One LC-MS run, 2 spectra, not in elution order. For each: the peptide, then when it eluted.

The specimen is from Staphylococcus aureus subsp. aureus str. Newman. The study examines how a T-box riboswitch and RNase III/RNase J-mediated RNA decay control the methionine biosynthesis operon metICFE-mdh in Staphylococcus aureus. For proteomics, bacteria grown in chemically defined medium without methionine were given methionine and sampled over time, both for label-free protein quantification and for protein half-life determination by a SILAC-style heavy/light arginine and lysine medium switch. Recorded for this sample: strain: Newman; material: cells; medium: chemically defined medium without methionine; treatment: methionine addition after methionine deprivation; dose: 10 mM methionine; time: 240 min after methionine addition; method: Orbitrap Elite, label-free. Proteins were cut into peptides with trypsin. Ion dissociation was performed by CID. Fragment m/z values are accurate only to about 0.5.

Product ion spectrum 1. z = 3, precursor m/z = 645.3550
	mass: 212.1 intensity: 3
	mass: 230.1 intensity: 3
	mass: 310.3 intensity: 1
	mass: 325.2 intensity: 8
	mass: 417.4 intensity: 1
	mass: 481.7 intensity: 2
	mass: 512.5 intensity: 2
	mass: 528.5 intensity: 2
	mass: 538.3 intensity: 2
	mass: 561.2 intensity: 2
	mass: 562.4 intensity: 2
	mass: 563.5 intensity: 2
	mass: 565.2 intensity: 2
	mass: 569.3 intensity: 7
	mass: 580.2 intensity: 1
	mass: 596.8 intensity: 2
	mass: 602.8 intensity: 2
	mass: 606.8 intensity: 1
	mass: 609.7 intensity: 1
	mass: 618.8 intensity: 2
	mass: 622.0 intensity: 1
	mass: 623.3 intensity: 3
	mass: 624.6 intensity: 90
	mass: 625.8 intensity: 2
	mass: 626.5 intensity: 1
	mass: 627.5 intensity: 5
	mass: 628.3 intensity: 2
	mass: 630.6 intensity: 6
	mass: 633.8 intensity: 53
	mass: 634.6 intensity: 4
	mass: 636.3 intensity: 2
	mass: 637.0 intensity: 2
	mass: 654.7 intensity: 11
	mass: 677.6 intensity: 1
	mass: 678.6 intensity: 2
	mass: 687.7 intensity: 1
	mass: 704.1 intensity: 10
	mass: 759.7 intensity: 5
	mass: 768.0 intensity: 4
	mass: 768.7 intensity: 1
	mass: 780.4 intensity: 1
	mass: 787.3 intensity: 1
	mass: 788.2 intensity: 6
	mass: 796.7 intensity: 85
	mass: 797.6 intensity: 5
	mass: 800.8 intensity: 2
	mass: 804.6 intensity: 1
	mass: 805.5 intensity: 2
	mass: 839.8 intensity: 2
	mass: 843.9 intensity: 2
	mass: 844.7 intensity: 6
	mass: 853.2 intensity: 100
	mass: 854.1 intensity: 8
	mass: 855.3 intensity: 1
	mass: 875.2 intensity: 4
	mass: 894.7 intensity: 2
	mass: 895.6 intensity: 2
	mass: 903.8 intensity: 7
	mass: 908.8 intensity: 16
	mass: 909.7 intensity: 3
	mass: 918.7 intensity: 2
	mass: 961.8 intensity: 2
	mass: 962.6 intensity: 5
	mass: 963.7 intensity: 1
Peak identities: 212.1 is b2-H2O | 230.1 is b2 | 325.2 is b3-H2O | 627.5 is b6 | 628.3 is b6+i | 654.7 is y12^2 | 704.1 is y13^2 | 768.0 is y14^2 | 796.7 is y15^2 | 853.2 is y16^2 | 903.8 is y17^2
Sequences that fit:
* [Carbamidomethyl]-ATIGQVGNLQHELVNVGK | probable
Recorded at 78.0 min

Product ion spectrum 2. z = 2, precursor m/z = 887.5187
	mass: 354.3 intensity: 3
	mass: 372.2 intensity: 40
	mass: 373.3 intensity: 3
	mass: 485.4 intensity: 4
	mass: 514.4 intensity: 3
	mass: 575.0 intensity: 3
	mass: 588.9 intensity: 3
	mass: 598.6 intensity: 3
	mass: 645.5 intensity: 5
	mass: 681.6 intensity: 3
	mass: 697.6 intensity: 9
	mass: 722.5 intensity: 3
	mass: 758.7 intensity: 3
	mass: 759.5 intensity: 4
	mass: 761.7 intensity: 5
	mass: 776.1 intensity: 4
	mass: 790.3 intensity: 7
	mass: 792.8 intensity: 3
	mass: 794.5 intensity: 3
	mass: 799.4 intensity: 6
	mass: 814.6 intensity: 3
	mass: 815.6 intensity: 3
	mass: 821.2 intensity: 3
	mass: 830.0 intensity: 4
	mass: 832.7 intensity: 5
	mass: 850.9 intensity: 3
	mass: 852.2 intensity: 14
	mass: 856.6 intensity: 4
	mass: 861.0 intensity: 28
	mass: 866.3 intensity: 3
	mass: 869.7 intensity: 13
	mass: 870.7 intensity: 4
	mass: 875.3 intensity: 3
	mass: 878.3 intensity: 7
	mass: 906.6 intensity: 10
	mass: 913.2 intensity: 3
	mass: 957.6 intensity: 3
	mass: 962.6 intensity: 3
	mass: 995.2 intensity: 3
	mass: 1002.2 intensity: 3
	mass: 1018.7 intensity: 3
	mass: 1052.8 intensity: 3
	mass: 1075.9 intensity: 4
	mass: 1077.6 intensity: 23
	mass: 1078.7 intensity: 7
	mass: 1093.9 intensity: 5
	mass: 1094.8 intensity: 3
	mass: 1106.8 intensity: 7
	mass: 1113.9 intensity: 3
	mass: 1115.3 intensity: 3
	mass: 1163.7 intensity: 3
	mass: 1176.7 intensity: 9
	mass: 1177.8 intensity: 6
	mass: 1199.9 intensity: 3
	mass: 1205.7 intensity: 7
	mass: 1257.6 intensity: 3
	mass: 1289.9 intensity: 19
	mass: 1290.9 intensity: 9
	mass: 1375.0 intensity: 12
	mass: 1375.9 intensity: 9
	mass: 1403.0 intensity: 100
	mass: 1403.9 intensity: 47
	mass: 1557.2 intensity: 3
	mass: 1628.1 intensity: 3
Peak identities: 354.3 is y4-H2O | 372.2 is y4 | 373.3 is y4+i | 485.4 is y5 | 598.6 is y6 | 681.6 is b5 | 697.6 is y7 | 761.7 is b6-NH3 | 794.5 is y8-H2O | 832.7 is b7-NH3 | 962.6 is b8 | 1075.9 is y11-H2O | 1077.6 is b9 | 1078.7 is b9+i | 1093.9 is y11 | 1094.8 is y11+i | 1176.7 is b10 | 1177.8 is b10+i | 1289.9 is b11 | 1290.9 is b11+i | 1375.0 is a12 | 1403.0 is b12 | 1403.9 is b12+i | 1628.1 is b15
Sequences that fit:
* FYLTRPAIDVIIPGAK | confident
Recorded at 105.7 min